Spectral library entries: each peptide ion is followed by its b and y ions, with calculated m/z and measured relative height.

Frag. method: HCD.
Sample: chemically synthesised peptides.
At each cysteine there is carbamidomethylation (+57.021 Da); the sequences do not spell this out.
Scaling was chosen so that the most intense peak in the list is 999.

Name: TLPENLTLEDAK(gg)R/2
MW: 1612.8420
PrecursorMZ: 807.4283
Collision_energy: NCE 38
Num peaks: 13
175.119 280 y1
215.139 120 b2
417.257 80 y2
488.294 539 y3
555.277 60 b5
603.321 260 y4
732.363 440 y5
845.448 549 y6
946.495 999 y7
1059.579 310 y8
1173.622 470 y9
1302.665 240 y10
1399.718 350 y11

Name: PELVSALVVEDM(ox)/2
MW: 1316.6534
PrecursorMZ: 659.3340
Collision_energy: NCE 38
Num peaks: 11
166.053 999 y1
227.103 490 b2
281.080 839 y2
340.187 589 b3
410.123 70 y3
439.255 240 b4
509.191 90 y4
526.287 70 b5
597.324 220 b6
710.408 210 b7
809.477 70 b8

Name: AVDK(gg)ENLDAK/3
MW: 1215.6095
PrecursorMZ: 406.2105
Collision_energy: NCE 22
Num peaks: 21
147.113 70 y1
171.113 280 b2
218.150 290 y2
223.634 10 y4 2+
264.642 20 b4 2+
280.656 10 y5 2+
286.140 30 b3
329.164 20 b5 2+
333.177 200 y3
386.185 20 b6 2+
442.727 20 b7 2+
446.261 140 y4
466.246 150 y7 2+
500.241 10 b8 2+
523.759 999 y8 2+
528.278 10 b4
560.304 200 y5
573.293 170 y9 2+
657.320 40 b5
689.346 220 y6
771.363 40 b6

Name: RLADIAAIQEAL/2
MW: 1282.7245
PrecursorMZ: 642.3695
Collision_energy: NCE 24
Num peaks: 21
132.102 100 y1
203.139 210 y2
332.182 100 y3
341.230 10 b3
356.211 100 b7 2+
412.753 410 b8 2+
456.257 30 b4
460.240 160 y4
476.782 260 b9 2+
541.304 999 b10 2+
569.341 80 b5
573.324 40 y5
576.822 290 b11 2+
640.378 130 b6
644.361 20 y6
711.415 360 b7
715.398 10 y7
824.499 470 b8
952.557 190 b9
1081.600 140 b10
1152.637 40 b11

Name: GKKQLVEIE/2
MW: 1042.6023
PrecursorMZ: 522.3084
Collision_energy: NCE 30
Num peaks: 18
148.060 999 y1
186.124 186 b2
261.145 953 y2
314.219 93 b3
327.719 70 b6 2+
390.187 116 y3
392.240 465 b7 2+
442.277 139 b4
448.782 627 b8 2+
489.255 46 y4
493.798 23 y8 2+
555.361 302 b5
602.340 46 y5
654.430 558 b6
730.398 23 y6
783.472 906 b7
858.493 163 y7
896.556 232 b8

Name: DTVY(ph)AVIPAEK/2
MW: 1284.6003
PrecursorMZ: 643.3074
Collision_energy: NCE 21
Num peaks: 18
147.113 50 y1
217.082 110 b2
276.155 10 y2
316.150 70 b3
347.193 20 y3
444.245 999 y4
535.270 679 y9 2+
557.329 280 y5
559.180 130 b4
585.794 50 y10 2+
630.217 150 b5
656.398 120 y6
727.435 220 y7
729.286 380 b6
842.370 300 b7
970.465 549 y8
1069.533 80 y9
1139.502 10 b10

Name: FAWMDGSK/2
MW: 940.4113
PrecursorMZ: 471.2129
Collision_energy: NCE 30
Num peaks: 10
147.113 110 y1
219.113 320 b2
234.145 50 y2
291.166 340 y3
362.160 50 y6 2+
405.192 30 b3
406.193 500 y4
537.234 549 y5
723.313 999 y6
794.350 470 y7

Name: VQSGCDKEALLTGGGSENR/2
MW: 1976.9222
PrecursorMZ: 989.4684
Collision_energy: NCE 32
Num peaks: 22
175.119 120 y1
228.134 320 b2
289.162 200 y2
619.279 110 y6
676.301 549 y7
777.349 999 y8
803.878 90 y15 2+
832.389 130 y16 2+
875.905 639 y17 2+
890.433 879 y9
904.383 240 b8
975.420 100 b9
1003.517 619 y10
1074.554 939 y11
1088.504 120 b10
1201.588 100 b11
1203.596 819 y12
1331.691 340 y13
1446.718 200 y14
1606.749 90 y15
1663.770 130 y16
1750.802 370 y17

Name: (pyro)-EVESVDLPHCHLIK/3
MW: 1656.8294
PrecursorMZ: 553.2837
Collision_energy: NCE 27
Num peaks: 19
147.113 80 y1
211.108 310 b2
260.197 50 y2
340.150 150 b3
373.281 20 y3
404.218 70 y6 2+
427.182 90 b4
452.745 639 y7 2+
509.287 320 y8 2+
526.251 20 b5
566.800 899 y9 2+
616.334 380 y10 2+
659.850 999 y11 2+
670.370 50 y5
724.372 270 y12 2+
807.429 40 y6
904.482 270 y7
1017.566 20 y8
1132.593 40 y9

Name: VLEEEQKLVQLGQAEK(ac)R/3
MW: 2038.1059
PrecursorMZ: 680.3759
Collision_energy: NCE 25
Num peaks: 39
175.119 30 y1
213.160 280 b2
337.185 30 y5 2+
342.202 60 b3
345.224 40 y2
365.696 30 y6 2+
422.238 90 y7 2+
428.724 30 b7 2+
474.267 100 y3
485.266 80 b8 2+
486.267 60 y8 2+
534.800 70 b9 2+
535.801 30 y9 2+
545.304 180 y4
598.830 190 b10 2+
600.288 30 b5
655.372 110 b11 2+
656.391 60 y11 2+
673.363 160 y5
683.882 50 b12 2+
720.420 90 y12 2+
728.346 50 b6
730.384 569 y6
747.912 30 b13 2+
783.430 40 b14 2+
784.941 120 y13 2+
843.468 230 y7
849.463 330 y14 2+
856.441 80 b7
913.984 999 y15 2+
969.525 120 b8
970.526 170 y16 2+
971.527 180 y8
1068.594 130 b9
1070.595 30 y9
1183.679 20 y10
1196.652 80 b10
1309.736 10 b11
1366.758 20 b12